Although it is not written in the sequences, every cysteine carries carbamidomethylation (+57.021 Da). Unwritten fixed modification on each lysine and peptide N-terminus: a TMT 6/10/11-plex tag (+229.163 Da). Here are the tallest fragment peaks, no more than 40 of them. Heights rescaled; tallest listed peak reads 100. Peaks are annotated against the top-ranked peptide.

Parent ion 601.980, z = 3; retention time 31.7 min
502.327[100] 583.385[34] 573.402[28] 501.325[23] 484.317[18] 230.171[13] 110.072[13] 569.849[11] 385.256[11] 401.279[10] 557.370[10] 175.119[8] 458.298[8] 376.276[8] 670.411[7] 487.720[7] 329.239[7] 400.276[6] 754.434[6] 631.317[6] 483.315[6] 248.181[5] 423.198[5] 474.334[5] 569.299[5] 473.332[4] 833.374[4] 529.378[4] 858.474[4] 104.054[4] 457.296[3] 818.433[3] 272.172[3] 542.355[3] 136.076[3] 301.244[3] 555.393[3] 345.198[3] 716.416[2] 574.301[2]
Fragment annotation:
m/z 230.171: intact tag
m/z 175.119: y1+
m/z 670.411: b6+
m/z 631.317: y7+
m/z 833.374: y9+
m/z 858.474: b8+
m/z 104.054: imm M
m/z 542.355: b4+
m/z 574.301: y6+
Leading candidate: AAVAAGMGLSDGPAGSSR
Confidence: 0.90
Modified residues: only the fixed ones
Elemental formula: C71[13C]4H127N22[15N]O26S
Monoisotopic mass: 1802.9148 Da
Bonds covered: 7 of 17
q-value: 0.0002
Protein match: Threonylcarbamoyl-AMP synthase (Yrdc, Q499R4)
Position in protein: 12-29
Protein's organism: Rattus norvegicus
Precursor neutral mass: 1802.918 Da

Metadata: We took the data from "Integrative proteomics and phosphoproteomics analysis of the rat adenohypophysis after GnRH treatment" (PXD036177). Species: Rattus norvegicus. Sample details: material: adenohypophysis; multiplexed conditions: negative control and GnRH (gonadorelin) treated. Protease used: trypsin. Acquisition: HCD on Q Exactive HF.